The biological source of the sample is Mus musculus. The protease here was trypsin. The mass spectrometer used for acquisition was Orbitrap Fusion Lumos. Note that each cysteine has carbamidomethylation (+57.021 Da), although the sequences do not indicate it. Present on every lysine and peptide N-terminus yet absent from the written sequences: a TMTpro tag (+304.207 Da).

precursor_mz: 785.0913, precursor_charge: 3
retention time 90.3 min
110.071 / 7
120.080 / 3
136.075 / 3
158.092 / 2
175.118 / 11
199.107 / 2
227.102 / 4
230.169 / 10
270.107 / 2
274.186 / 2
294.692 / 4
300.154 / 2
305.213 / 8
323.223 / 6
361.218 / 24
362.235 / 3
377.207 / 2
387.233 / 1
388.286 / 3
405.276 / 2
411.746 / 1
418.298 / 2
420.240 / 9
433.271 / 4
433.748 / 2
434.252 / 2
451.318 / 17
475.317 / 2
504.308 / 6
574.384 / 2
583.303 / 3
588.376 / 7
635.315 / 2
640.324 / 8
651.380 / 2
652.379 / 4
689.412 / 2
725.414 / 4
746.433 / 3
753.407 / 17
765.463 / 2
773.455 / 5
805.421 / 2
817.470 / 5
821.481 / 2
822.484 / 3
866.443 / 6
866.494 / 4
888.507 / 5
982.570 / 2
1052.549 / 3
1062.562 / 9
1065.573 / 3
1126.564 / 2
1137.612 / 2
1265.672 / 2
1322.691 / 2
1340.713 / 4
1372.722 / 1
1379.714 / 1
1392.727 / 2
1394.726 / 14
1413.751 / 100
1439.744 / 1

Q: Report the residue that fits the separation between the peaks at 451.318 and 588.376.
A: The residue mass of histidine (H) is 137.059, which matches the gap of 137.058.

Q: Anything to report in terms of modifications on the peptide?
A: Yes: deamidation on N1.

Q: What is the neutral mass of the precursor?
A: Evaluating 3 × (m/z − 1.00728) gives 2352.252 Da.

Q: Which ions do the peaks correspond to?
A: 451.318 = y1; 588.376 = y2; 294.692 = y2^2+; 773.455 = y4; 387.233 = y4^2+; 420.240 = b1; 583.303 = b2; 640.324 = b3; 753.407 = b4; 866.494 = b5; 1052.549 = b7; 725.414 = a4; 300.154 = int LAD; 110.071 = immonium H; 136.075 = immonium Y; 305.213 = intact tag

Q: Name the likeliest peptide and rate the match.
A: N(+0.98)YGILADATEQVGQHK - high

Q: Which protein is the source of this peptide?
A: Apoptosis inhibitor 5 (Api5, O35841), residues 10 to 25.